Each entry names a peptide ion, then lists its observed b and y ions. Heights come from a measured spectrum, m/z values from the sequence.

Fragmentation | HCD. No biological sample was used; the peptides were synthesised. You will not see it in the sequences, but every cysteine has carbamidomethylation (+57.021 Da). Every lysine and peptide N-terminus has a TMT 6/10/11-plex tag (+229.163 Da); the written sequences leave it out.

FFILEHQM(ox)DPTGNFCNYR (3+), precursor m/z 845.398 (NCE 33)
1) 175.119 | 160 y1
2) 338.182 | 70 y2
3) 377.239 | 170 b1
4) 452.225 | 80 y3
5) 508.792 | 689 b6++
6) 524.307 | 250 b2
7) 564.748 | 140 y9++
8) 572.821 | 809 b7++
9) 612.256 | 100 y4
10) 622.262 | 10 y10++
11) 637.391 | 420 b3
12) 646.339 | 180 b8++
13) 703.852 | 529 b9++
14) 750.475 | 360 b4
15) 759.324 | 90 y5
16) 828.338 | 60 y13++
17) 831.413 | 20 b12++
18) 873.367 | 50 y6
19) 879.518 | 859 b5
20) 888.435 | 40 b13++
21) 930.389 | 180 y7
22) 1016.577 | 150 b6
23) 1031.436 | 100 y8
24) 1128.489 | 999 y9
25) 1144.635 | 20 b7
26) 1243.516 | 150 y10
27) 1390.551 | 50 y11
28) 1518.610 | 10 y12

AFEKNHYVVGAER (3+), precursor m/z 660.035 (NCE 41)
1) 175.119 | 999 y1
2) 301.207 | 230 b1
3) 304.162 | 50 y2
4) 375.199 | 30 y3
5) 432.220 | 170 y4
6) 448.276 | 80 b2
7) 467.792 | 80 b4++
8) 524.813 | 480 b5++
9) 531.289 | 200 y5
10) 577.318 | 180 b3
11) 593.343 | 739 b6++
12) 630.357 | 330 y6
13) 674.874 | 240 b7++
14) 701.394 | 150 y10++
15) 724.409 | 140 b8++
16) 765.915 | 60 y11++
17) 793.420 | 340 y7
18) 802.453 | 50 b10++
19) 839.449 | 80 y12++
20) 902.493 | 170 b12++
21) 930.479 | 210 y8
22) 1044.522 | 160 y9

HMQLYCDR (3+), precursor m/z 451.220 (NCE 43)
1) 175.119 | 410 y1
2) 184.118 | 130 b1++
3) 249.638 | 10 b2++
4) 290.146 | 50 y2
5) 313.668 | 70 b3++
6) 367.229 | 999 b1
7) 450.177 | 160 y3
8) 498.270 | 220 b2
9) 613.240 | 200 y4
10) 626.328 | 90 b3
11) 726.324 | 80 y5
12) 854.383 | 10 y6

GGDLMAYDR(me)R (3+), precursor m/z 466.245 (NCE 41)
1) 173.121 | 340 y2++
2) 175.119 | 240 y1
3) 230.635 | 20 y3++
4) 287.192 | 20 b1
5) 312.167 | 20 y4++
6) 344.213 | 60 b2
7) 345.236 | 50 y2
8) 347.685 | 30 y5++
9) 413.205 | 30 y6++
10) 459.240 | 999 b3
11) 469.747 | 80 y7++
12) 572.324 | 270 b4
13) 703.365 | 80 b5
14) 774.402 | 30 b6
15) 1052.492 | 20 b8

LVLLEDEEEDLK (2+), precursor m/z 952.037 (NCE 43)
1) 343.254 | 999 b1
2) 376.276 | 330 y1
3) 442.323 | 719 b2
4) 489.360 | 420 y2
5) 555.407 | 400 b3
6) 604.387 | 80 y3
7) 668.491 | 100 b4
8) 733.429 | 40 y4
9) 797.533 | 50 b5
10) 862.472 | 30 y5
11) 912.560 | 90 b6
12) 991.515 | 40 y6
13) 1041.603 | 20 b7
14) 1106.542 | 30 y7
15) 1170.646 | 20 b8
16) 1235.584 | 20 y8
17) 1348.668 | 20 y9
18) 1414.715 | 20 b10
19) 1461.752 | 10 y10